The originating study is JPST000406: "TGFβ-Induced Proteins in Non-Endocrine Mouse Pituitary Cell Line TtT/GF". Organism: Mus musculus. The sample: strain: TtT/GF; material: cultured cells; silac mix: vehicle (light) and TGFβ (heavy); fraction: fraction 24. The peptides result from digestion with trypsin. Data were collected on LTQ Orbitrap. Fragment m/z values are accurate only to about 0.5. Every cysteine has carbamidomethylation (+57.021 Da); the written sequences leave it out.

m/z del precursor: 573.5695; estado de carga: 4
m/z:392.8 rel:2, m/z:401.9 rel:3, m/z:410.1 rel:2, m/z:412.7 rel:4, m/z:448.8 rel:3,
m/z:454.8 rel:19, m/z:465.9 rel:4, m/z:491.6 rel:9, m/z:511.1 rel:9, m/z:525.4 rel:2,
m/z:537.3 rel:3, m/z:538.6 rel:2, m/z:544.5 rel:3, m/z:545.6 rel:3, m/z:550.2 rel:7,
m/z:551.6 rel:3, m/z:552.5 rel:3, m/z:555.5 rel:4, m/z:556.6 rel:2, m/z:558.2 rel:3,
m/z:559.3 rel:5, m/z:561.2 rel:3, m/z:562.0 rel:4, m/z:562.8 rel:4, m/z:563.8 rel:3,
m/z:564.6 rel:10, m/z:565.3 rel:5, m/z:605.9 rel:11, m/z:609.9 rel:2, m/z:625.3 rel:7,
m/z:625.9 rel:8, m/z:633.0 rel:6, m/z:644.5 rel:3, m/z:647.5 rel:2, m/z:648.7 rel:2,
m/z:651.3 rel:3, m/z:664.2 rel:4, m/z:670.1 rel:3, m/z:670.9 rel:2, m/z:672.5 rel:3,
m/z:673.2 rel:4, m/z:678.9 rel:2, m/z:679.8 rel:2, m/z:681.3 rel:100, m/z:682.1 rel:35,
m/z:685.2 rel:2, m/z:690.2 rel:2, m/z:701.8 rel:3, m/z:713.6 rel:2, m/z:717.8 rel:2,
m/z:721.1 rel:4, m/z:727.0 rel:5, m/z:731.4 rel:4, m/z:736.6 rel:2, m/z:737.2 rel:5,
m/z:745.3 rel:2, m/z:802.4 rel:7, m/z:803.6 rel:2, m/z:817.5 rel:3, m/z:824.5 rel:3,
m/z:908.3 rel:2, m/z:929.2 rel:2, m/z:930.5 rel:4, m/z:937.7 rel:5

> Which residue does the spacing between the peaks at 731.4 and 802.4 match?
Between the peaks lies a gap of 71.0, matching alanine (A), for which the residue mass is 71.0.

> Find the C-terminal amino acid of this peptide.
K = lysine.

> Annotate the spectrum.
681.3  y12++
454.8  y12+++
564.6  y10++
491.6  y13-H2O+++ or y13-NH3+++
802.4  b8
930.5  b9
731.4  b7
644.5  b6
803.6  b8 13C

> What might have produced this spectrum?
* LGIK(+6)PESAQPHR(+6)PTTNPNTSK(+6) (secure)

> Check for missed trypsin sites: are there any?
Missed cleavages: none.

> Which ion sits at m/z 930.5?
At m/z 930.5: b9, corresponding to the first 9 residues (LGIKPESAQ), charge 1+.